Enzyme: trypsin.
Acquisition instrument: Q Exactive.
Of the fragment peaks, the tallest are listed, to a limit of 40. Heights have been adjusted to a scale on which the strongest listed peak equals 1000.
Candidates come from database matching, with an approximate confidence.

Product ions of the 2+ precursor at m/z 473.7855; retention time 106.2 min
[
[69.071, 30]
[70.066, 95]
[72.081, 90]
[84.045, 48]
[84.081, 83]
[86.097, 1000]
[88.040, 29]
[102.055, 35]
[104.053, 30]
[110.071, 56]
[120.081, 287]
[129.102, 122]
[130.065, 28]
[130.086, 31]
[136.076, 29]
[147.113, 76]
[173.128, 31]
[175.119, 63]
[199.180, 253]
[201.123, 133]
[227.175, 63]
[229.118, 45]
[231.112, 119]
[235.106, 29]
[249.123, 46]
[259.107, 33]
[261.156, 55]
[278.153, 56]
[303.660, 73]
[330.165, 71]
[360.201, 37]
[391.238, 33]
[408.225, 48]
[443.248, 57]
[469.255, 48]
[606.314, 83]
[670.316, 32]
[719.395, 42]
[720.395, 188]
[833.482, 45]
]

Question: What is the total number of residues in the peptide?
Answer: It has 8 residues.

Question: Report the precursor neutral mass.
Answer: In daltons, 945.556, from (m/z − 1.00728) × 2.

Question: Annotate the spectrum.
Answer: y1+ +K (147.113), y2+ +M (278.153), y3+ +L (391.238), y6+ +SLE (720.395), y7+ +L (833.482), b2+ +IL (227.175), y1-H2O+ (129.102), y1-NH3+ (130.086), a2+ (199.180), internal LS-CO (173.128), internal LS (201.123), internal SLE (330.165), internal LSLE (443.248), imm. E-H2O (84.045), imm. K-NH3 (84.081), imm. L/I (86.097), imm. E (102.055), imm. M (104.053)

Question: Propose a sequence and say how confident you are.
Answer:
1. ILSLELMK (almost certain, 99%)

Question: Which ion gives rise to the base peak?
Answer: The identity of the m/z 86.097 peak is imm. L/I: the immonium ion of leucine or isoleucine.

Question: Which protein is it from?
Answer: Hyaluronan mediated motility receptor (HMMR, O75330, Homo sapiens), residues 165 to 172.